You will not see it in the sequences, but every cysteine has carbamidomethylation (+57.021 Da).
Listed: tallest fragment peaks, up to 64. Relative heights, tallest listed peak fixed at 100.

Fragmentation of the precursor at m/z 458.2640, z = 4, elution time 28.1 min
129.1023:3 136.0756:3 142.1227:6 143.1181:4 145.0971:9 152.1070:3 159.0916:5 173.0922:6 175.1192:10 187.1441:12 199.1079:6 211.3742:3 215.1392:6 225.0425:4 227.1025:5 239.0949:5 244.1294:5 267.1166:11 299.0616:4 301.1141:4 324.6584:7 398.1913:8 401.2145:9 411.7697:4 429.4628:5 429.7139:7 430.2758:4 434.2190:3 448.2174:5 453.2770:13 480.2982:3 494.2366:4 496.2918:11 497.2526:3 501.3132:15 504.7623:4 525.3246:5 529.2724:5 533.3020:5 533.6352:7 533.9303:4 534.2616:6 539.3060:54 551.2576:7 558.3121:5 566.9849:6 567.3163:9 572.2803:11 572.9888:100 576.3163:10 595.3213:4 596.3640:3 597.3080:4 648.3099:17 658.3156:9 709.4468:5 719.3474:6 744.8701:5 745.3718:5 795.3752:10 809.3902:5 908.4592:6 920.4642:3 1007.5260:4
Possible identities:
* LTEELREHILAPRPR | firm
Mods: none | Calculated monoisotopic mass: 1829.0272 Da | Precursor mass error: -0.1 ppm | Backbone bonds with an ion: 10 of 14 | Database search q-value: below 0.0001 | From protein: ParA family protein (parA, Q7WWW8) | Location: 29-43 | Measured neutral mass: 1829.027 Da
Matched peaks:
129.1023 3 unassigned
136.0756 3 unassigned
142.1227 6 unassigned
143.1181 4 unassigned
145.0971 9 unassigned
152.1070 3 unassigned
159.0916 5 unassigned
173.0922 6 unassigned
175.1192 10 y1
187.1441 12 a2
199.1079 6 unassigned
211.3742 3 unassigned
215.1392 6 b2
225.0425 4 unassigned
227.1025 5 unassigned
239.0949 5 unassigned
244.1294 5 unassigned
267.1166 11 unassigned
299.0616 4 unassigned
301.1141 4 unassigned
324.6584 7 unassigned
398.1913 8 unassigned
401.2145 9 unassigned
411.7697 4 y7²⁺
429.4628 5 unassigned
429.7139 7 unassigned
430.2758 4 unassigned
434.2190 3 unassigned
448.2174 5 unassigned
453.2770 13 y11³⁺
480.2982 3 y8²⁺
494.2366 4 unassigned
496.2918 11 y12³⁺
497.2526 3 unassigned
501.3132 15 unassigned
504.7623 4 b8²⁺
525.3246 5 y4
529.2724 5 unassigned
533.3020 5 unassigned
533.6352 7 unassigned
533.9303 4 unassigned
534.2616 6 unassigned
539.3060 54 y13³⁺
551.2576 7 unassigned
558.3121 5 unassigned
566.9849 6 unassigned
567.3163 9 unassigned
572.2803 11 unassigned
572.9888 100 y14³⁺
576.3163 10 unassigned
595.3213 4 unassigned
596.3640 3 y5
597.3080 4 unassigned
648.3099 17 unassigned
658.3156 9 unassigned
709.4468 5 y6
719.3474 6 unassigned
744.8701 5 unassigned
745.3718 5 unassigned
795.3752 10 unassigned
809.3902 5 unassigned
908.4592 6 unassigned
920.4642 3 unassigned
1007.5260 4 unassigned

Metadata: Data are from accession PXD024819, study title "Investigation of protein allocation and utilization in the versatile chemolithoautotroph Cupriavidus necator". Biological source: Cupriavidus necator H16. Sample conditions: strain: H16 (DSM 428); genome: GCA_000009285.2; material: whole cells; setting: chemostat steady state; medium: minimal medium, ammonium limitation (fructose carbon source); dilution rate: 0.20 per hour. The proteins were cleaved with trypsin. Measured on Q Exactive HF (HCD).